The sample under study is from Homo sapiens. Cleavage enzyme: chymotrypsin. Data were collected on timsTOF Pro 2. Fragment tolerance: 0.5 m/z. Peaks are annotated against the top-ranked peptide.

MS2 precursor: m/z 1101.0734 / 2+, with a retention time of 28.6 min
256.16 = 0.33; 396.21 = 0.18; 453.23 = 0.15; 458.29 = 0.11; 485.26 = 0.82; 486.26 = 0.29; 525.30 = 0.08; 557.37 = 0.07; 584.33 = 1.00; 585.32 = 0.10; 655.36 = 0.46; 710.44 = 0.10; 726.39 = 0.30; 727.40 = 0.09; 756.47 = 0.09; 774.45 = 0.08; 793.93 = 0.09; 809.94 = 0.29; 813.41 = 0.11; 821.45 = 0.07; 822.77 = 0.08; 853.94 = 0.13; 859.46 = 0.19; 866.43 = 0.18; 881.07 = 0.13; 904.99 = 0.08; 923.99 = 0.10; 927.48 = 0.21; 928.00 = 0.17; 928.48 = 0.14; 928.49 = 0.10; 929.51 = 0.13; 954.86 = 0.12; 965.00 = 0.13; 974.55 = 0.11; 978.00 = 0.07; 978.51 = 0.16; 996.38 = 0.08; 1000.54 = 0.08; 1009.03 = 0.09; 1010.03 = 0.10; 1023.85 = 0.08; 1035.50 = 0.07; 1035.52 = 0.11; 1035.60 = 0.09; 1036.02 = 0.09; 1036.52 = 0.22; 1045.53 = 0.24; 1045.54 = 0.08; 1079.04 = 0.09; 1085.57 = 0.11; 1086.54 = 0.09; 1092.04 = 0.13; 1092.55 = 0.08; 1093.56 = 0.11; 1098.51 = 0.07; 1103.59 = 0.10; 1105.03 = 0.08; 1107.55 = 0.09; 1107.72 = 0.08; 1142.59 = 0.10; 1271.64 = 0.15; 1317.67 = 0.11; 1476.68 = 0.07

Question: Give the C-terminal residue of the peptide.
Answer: Leucine or isoleucine (L/I).

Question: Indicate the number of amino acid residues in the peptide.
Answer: 24 residues in total.

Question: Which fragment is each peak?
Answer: 774.45 (y7); 974.55 (y9); 1317.67 (y13); 1009.03 (y22^2); 256.16 (b3); 485.26 (b6); 584.33 (b7); 655.36 (b8); 726.39 (b9); 813.41 (b10); 978.00 (b22^2); 756.47 (y7-H2O); 1085.57 (y10-NH3); 1142.59 (y11-NH3); 396.21 (b5-H2O); 866.43 (b11-H2O); 927.48 (a12 or b21^2); 1035.52 (b23^2 or y23-H2O^2); 1092.04 (p-H2O^2); 486.26 (b6 isotope); 585.32 (b7 isotope); 727.40 (b9 isotope); 1086.54 (y10-NH3 isotope)

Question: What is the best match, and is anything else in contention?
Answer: [+42.0106]-AAATGAVAASAASGQAEGKKITDL (0.99)